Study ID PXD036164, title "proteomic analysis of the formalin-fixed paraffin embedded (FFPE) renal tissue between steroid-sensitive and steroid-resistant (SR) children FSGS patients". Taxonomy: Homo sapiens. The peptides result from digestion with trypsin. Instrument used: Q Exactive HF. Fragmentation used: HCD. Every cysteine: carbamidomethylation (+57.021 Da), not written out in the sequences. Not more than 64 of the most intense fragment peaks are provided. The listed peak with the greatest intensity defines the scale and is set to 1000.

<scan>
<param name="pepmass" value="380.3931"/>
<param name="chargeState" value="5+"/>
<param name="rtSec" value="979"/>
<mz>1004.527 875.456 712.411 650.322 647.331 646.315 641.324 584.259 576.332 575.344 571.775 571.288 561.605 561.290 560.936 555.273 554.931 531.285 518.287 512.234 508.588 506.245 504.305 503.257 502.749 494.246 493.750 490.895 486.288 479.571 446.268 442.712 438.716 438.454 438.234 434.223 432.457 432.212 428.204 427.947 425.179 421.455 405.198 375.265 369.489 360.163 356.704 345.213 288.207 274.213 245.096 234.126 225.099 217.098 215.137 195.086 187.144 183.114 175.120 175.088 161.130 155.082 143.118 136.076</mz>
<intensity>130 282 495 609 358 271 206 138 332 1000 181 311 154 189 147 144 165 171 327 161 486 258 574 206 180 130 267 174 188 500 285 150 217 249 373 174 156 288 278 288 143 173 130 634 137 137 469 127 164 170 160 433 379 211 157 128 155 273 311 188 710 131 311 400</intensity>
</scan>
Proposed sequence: not identified
Observed mass: 1896.929 Da